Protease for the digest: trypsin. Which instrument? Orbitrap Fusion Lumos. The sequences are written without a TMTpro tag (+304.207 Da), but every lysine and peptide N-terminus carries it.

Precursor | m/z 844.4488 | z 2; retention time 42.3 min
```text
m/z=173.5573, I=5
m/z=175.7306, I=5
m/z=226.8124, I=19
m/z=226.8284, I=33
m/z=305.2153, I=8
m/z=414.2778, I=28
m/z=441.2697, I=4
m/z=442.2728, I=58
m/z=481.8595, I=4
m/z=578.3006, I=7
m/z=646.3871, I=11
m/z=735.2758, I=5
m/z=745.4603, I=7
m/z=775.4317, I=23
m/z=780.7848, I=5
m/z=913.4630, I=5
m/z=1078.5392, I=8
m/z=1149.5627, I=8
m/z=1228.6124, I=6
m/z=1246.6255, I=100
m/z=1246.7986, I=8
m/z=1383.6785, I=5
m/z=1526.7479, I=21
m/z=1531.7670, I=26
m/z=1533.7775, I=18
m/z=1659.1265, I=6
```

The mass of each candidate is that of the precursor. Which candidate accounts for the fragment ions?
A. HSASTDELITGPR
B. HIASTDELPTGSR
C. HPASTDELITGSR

C

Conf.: 99%
Peak labels: 646.3871 = y6, 775.4317 = y7, 1078.5392 = y10, 1149.5627 = y11, 1246.6255 = y12, 442.2728 = b1, 913.4630 = b6, 578.3006 = b8^2, 1228.6124 = y12-H2O, 414.2778 = a1, 305.2153 = whole tag